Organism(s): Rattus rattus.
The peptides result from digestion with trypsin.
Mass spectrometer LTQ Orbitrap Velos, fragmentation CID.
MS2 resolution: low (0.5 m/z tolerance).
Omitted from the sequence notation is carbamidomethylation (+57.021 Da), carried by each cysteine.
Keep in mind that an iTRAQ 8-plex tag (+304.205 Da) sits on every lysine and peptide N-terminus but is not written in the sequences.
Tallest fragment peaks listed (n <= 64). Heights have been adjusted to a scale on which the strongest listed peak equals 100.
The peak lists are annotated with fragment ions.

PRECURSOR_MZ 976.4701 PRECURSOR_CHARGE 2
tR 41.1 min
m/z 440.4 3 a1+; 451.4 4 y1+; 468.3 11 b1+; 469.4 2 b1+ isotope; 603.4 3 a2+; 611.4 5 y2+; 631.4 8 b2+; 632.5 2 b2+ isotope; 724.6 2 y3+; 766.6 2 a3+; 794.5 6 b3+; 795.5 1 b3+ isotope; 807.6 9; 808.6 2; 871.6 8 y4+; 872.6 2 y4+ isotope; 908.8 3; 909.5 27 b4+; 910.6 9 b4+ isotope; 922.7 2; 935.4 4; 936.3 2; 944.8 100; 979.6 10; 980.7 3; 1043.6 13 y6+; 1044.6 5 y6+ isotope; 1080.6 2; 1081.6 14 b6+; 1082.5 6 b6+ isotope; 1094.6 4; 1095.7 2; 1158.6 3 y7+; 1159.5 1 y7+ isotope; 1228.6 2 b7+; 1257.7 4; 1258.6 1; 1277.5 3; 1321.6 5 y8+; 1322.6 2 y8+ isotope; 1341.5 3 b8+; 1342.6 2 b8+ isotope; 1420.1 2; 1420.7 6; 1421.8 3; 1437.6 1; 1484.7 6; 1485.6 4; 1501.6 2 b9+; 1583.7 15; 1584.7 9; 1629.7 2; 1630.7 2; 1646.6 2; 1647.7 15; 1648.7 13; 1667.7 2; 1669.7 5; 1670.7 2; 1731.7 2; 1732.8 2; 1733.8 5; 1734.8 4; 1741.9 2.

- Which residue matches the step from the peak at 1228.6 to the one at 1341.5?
  The difference is 112.9, which corresponds to leucine or isoleucine (L/I), residue mass 113.1.

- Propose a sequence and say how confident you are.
  YYYDGDM[+15.9949]ICK 0.99

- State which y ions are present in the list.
  y1, y2, y3, y4, y6, y7 and y8.

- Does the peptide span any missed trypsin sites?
  No missed sites.

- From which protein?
  GA binding protein transcription factor subunit alpha (Gabpa, D4ACQ9, Rattus norvegicus), residues 382 to 391.